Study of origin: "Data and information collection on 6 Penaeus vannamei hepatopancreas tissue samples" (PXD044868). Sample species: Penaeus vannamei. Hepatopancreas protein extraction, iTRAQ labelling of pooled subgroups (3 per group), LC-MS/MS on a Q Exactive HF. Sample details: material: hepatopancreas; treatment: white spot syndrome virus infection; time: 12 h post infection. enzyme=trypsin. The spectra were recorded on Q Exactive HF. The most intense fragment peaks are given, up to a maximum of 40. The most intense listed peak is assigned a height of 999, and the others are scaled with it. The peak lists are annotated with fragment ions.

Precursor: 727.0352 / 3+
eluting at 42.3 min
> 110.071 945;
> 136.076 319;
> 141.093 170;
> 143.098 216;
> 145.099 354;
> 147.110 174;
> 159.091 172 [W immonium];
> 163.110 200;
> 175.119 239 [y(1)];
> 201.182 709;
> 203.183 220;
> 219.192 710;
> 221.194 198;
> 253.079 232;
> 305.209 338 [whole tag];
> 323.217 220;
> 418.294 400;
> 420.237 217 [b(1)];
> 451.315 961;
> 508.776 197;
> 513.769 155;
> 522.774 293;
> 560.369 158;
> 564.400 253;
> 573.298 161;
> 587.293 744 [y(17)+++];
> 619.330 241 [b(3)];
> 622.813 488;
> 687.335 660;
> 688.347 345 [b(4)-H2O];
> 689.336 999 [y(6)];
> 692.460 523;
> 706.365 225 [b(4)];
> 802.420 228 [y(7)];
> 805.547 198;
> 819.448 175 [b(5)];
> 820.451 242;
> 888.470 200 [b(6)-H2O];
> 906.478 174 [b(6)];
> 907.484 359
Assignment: [+304.2054]-DAQSISVN[+0.9840]GAEIPSSGWR
ID confidence: 80%
Observed mass: 2178.084 Da